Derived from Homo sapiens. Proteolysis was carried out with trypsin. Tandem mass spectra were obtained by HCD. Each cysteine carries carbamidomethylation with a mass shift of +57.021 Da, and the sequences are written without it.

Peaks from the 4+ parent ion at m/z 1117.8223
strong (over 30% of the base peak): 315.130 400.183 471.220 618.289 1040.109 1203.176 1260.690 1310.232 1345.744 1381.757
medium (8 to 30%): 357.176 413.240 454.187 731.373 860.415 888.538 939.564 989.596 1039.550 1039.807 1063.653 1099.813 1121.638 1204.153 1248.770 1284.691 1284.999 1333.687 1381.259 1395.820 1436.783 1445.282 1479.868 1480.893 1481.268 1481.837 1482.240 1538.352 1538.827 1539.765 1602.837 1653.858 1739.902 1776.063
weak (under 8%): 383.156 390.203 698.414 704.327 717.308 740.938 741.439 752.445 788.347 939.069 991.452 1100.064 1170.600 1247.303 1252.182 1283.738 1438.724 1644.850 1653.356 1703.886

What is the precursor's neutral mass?
The calculation (m/z − 1.00728) × 4 returns 4467.260 Da.

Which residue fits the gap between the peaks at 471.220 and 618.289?
The gap comes to 147.069. The residue that fits is phenylalanine (F), residue mass 147.068.

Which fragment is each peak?
1063.653 [y9+]; 1248.770 [y11+]; 1395.820 [y12+]; 698.414 [y12++]; 1776.063 [y16+]; 888.538 [y16++]; 939.069 [y17++]; 989.596 [y18++]; 1040.109 [y19++]; 1121.638 [y20++]; 1203.176 [y21++]; 1260.690 [y22++]; 1310.232 [y23++]; 1345.744 [y24++]; 1381.259 [y25++]; 1445.282 [y26++]; 1602.837 [y29++]; 1653.356 [y30++]; 1703.886 [y31++]; 400.183 [b3+]; 471.220 [b4+]; 618.289 [b5+]; 731.373 [b6+]; 860.415 [b7+]; 991.452 [b8+]; 1252.182 [y22-NH3++]; 1436.783 [y26-NH3++]; 1644.850 [y30-NH3++]; 383.156 [b3-NH3+]; 454.187 [b4-NH3+]; 315.130 [internal NEA]; 357.176 [internal AAVD]; 390.203 [internal FIE]; 939.564 [y17++ M+1]; 1381.757 [y25++ M+1]; 1653.858 [y30++ M+1]

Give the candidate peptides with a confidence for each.
(carb)-INEAFIEMATTEDAQAAVDYYTTTPALVFGKPVRVHLSQK 0.99

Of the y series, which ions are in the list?
y9, y11, y12, y16, y17, y18, y19, y20, y21, y22, y23, y24, y25, y26, y29, y30 and y31.

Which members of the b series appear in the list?
b3, b4, b5, b6, b7 and b8.

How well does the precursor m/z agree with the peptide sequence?
Error +4.0 ppm vs. calculated m/z 1117.8178.